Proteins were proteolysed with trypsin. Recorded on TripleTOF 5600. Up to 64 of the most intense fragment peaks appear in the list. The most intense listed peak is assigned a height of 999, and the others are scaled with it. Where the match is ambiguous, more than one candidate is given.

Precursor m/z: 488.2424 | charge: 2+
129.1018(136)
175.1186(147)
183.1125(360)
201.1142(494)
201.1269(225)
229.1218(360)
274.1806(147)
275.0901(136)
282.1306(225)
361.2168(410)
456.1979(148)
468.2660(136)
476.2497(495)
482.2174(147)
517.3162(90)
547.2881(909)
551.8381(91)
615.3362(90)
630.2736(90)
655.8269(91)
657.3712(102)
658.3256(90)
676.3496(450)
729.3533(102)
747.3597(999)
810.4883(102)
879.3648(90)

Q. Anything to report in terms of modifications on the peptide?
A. No reportable modification.

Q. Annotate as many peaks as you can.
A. 175.12 [y1], 201.13 [a2], 229.12 [b2], 361.22 [y3], 476.25 [y4], 482.22 [b5-18], 547.29 [y5], 658.33 [y6-18], 729.35 [y7-18], 747.36 [y7]

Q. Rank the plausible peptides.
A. EVAEADSVR (prob. 99%)

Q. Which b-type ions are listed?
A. b2.

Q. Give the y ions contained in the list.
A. y1, y3, y4, y5 and y7.

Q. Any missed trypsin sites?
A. None.

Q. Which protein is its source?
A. Plectin (Plec, Q9QXS1), residues 3153 to 3161.